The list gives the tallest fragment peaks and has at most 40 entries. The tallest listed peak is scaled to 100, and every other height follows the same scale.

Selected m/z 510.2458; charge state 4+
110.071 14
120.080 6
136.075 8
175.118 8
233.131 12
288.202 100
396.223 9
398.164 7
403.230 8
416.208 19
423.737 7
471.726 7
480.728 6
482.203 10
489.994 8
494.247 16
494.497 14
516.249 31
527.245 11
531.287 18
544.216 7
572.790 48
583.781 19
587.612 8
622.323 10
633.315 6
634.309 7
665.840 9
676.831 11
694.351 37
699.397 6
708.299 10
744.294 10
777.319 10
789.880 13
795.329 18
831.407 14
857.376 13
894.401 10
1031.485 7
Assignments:
175.118,y1+
288.202,y2+
403.230,y3+
531.287,y4+
694.351,y5+
831.407,y6+
416.208,y6++
480.728,y7++
1031.485,y8+
516.249,y8++
572.790,y9++
622.323,y10++
665.840,y11++
789.880,y13++
708.299,b6+
795.329,b7+
894.401,b8+
471.726,y7-H2O++
396.223,b4-CH4SO+
777.319,b7-H2O+
233.131,a2+
494.247,prec-CH4SO++++
544.216,int. HYQD
110.071,Imm-H
136.075,Imm-Y
494.497,prec-CH4SO++++ M+1
Best match: M[Oxidation]LQAPESVLAEHYQDLR + a sodium ion in place of a proton (+21.982 Da) (site open) (probable, 90%)

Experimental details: Species: Homo sapiens. Recorded for this sample: strain: HEK293T; material: cells; treatment: bait: NME4. Cleavage enzyme: trypsin. The instrument was Q Exactive HF, and the fragmentation method was HCD.